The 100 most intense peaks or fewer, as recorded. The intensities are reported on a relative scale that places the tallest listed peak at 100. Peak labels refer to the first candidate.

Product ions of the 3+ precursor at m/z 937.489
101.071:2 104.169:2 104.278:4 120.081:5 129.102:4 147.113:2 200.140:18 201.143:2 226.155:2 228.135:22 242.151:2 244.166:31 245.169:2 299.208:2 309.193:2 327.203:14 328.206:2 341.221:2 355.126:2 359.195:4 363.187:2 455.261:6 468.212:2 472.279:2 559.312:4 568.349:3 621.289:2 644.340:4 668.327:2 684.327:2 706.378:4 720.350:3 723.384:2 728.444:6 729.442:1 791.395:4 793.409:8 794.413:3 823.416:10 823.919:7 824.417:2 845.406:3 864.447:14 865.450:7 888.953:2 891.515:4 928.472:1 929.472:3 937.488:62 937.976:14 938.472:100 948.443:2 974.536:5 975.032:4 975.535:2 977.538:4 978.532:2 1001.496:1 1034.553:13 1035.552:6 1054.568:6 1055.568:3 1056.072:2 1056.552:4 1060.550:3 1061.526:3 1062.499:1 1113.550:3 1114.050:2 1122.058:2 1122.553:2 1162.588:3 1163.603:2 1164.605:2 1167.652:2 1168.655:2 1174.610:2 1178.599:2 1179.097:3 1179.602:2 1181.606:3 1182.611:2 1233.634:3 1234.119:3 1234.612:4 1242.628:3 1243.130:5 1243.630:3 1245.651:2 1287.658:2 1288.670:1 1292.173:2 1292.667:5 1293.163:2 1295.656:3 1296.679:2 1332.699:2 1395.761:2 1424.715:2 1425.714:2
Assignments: 937.488 precursor 3+; 244.166 y2; 228.135 b2; 200.140 a2; 327.203 b3; 864.447 y8; 1034.553 y10; 793.409 y7; 865.450 y8 M+1; 1035.552 y10 M+1; 455.261 b4; 1243.130 y22 2+ M+1; 120.081 immonium F; 1292.667 y23 2+ M+1; 977.538 y9; 359.195 y3; 559.312 y5; 129.102 y1-H2O; 1234.612 y22-NH3 2+ M+1; 706.378 y6; 644.340 b11 2+; 1179.097 y21 2+ M+1; 1242.628 y22 2+; 1234.119 y22-NH3 2+; 1181.606 y11; 568.349 b5; 1295.656 y12; 1233.634 y22-H2O 2+; 794.413 y7 M+1; 1113.550 y20-NH3 2+; 1243.630 y22 2+ M+2; 245.169 y2 M+1; 1178.599 y21 2+; 1122.058 y20 2+; 226.155 y2-H2O; 1292.173 y23 2+; 1122.553 y20 2+ M+1; 1287.658 b11; 101.071 immonium Q; 147.113 y1; 1424.715 y13; 328.206 b3 M+1; 1182.611 y11 M+1; 242.151 int(QI); 1293.163 y23 2+ M+2; 341.221 int(LVQ); 1114.050 y20-NH3 2+ M+1; 978.532 y9 M+1; 1425.714 y13 M+1; 1179.602 y21 2+ M+2; 299.208 a3; 472.279 y4; 201.143 a2 M+1; 888.953 b15 2+; 309.193 b3-H2O; 1288.670 b11 M+1
ID: NLVQIQNSFKDVENFGIASFSIDPK (prob. 0.99)
Elemental formula: C127H196N32O40
Monoisotopic mass: 2809.4287 Da
Bonds covered: 18 of 24
From protein: Electron transport protein SCO1/SenC (Celly_1887, F0RCL3)
Residues: 104-128
Protein's organism: Cellulophaga lytica
Neutral mass: 2809.445 Da
Residues the ladder does not order: N1-L2, Q6-D11

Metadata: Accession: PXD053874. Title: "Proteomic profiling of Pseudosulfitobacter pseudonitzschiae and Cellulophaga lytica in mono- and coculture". The study covers Cellulophaga lytica and Pseudosulfitobacter pseudonitzschiae. Digestion protease: trypsin. Spectra from Orbitrap Exploris 480, fragmentation method HCD.